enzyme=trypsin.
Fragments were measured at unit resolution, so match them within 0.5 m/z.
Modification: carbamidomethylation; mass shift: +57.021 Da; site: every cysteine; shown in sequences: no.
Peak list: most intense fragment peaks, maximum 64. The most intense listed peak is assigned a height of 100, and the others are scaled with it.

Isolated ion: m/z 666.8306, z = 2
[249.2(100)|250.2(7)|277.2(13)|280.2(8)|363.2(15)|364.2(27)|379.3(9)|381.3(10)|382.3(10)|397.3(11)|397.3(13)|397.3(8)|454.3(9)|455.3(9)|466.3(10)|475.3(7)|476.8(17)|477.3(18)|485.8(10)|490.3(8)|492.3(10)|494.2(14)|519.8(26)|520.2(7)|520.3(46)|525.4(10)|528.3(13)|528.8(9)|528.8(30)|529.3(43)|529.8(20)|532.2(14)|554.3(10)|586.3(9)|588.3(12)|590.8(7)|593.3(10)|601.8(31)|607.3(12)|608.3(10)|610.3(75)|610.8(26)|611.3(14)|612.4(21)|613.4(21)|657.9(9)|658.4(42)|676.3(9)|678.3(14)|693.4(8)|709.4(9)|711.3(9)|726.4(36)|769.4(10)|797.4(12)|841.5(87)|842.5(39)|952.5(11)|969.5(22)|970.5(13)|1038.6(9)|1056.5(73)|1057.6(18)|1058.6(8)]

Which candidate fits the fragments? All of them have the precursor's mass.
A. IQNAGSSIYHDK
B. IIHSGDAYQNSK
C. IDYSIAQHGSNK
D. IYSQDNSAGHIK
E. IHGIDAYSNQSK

D fits best.

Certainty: 99%
Peak labels: y3 397.3 | y4 454.3 | y5 525.4 | y6 612.4 | y7 726.4 | y8 841.5 | y9 969.5 | y10 1056.5 | y10(2+) 528.8 | y11(2+) 610.3 | b2 277.2 | b3 364.2 | b4 492.3 | b5 607.3 | y3-H2O 379.3 | y7-NH3 709.4 | y9-NH3 952.5 | y10-H2O 1038.6 | b4-NH3 475.3 | a2 249.2 | a6 693.4 | parent-H2O(2+) 657.9 | y8 13C 842.5 | y9 13C 970.5 | y10 13C 1057.6